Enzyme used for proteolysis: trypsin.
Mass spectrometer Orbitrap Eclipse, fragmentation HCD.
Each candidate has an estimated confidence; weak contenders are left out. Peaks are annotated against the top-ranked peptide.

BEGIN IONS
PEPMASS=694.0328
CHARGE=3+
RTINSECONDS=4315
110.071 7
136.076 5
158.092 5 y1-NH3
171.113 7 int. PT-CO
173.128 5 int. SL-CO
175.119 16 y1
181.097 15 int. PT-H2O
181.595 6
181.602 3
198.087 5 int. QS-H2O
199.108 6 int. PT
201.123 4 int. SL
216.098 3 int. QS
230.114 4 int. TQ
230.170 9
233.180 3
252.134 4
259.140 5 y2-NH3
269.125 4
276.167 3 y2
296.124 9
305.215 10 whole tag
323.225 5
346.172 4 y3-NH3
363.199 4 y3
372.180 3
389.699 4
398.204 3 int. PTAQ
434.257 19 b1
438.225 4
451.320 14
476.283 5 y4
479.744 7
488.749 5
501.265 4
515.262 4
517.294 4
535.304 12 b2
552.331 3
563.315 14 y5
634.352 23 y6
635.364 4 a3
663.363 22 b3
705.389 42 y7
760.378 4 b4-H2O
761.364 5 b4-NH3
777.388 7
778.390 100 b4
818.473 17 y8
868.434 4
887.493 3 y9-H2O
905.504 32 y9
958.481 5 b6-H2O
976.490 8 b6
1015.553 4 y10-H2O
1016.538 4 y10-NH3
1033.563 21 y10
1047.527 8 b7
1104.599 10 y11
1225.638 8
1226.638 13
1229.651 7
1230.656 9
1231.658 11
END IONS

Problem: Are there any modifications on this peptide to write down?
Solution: Yes. Modification entry: a TMTpro tag on the N-terminus.

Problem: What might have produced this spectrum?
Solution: [TMTpro]-ETQDPTAQSLAASLSTR
ID confidence: confident, 99%